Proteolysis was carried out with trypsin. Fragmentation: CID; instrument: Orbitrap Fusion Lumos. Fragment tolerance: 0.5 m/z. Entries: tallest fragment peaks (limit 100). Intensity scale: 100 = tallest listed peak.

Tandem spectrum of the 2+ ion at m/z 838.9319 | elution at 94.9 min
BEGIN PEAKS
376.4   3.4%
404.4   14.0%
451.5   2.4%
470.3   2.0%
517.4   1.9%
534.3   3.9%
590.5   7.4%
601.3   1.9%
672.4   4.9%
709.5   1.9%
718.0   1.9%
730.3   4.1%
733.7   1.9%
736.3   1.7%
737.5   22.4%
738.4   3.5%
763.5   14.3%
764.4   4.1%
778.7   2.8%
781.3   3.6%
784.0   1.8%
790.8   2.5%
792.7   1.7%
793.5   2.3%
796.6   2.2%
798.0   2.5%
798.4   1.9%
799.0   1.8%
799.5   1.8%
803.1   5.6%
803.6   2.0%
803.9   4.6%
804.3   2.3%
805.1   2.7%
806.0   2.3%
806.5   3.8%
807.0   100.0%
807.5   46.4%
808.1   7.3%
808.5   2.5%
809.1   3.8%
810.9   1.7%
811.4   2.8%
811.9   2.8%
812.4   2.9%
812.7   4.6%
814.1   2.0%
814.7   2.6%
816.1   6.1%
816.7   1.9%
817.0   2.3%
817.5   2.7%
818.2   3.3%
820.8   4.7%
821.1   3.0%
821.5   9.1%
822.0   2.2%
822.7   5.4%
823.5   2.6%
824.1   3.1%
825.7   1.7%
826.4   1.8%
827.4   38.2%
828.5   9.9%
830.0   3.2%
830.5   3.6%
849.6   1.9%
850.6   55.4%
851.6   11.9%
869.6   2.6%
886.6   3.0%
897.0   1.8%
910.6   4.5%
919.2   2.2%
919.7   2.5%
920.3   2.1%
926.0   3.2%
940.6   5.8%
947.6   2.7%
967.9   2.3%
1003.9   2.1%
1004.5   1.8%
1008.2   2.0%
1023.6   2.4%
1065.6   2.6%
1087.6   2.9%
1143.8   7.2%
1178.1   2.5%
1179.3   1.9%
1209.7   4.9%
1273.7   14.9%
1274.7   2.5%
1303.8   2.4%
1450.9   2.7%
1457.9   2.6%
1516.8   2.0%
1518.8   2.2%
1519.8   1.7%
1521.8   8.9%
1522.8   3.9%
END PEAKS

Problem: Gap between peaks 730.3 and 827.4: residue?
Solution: Difference 97.1, in line with proline (P) (residue mass 97.1).

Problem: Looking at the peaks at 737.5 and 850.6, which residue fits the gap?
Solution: Peak-to-peak difference 113.1; matches leucine or isoleucine (L/I), residue mass 113.1.

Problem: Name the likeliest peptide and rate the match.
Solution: (+304.21)-VWFLPPVC(+57.02)M(+15.99)AH, probability 99%

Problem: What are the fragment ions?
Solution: 534.3 -> y4 | 730.3 -> y6 +PV | 827.4 -> y7 +P | 940.6 -> y8 +L | 1087.6 -> y9 +F | 1273.7 -> y10 +W | 404.4 -> b1 +(+304.21)-V | 590.5 -> b2 +W | 737.5 -> b3 +F | 850.6 -> b4 +L | 947.6 -> b5 +P | 1143.8 -> b7 +PV | 1303.8 -> b8 +C(+57.02) | 1450.9 -> b9 +M(+15.99) | 1521.8 -> b10 +A | 376.4 -> a1 | 709.5 -> a3 | 919.7 -> a5 | 830.0 -> prec-H2O 2+ | 738.4 -> b3 isotope | 828.5 -> y7 isotope | 851.6 -> b4 isotope | 1274.7 -> y10 isotope | 1522.8 -> b10 isotope

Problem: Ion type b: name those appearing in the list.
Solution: b1, b2, b3, b4, b5, b7, b8, b9 and b10.

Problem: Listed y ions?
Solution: y4, y6, y7, y8, y9 and y10.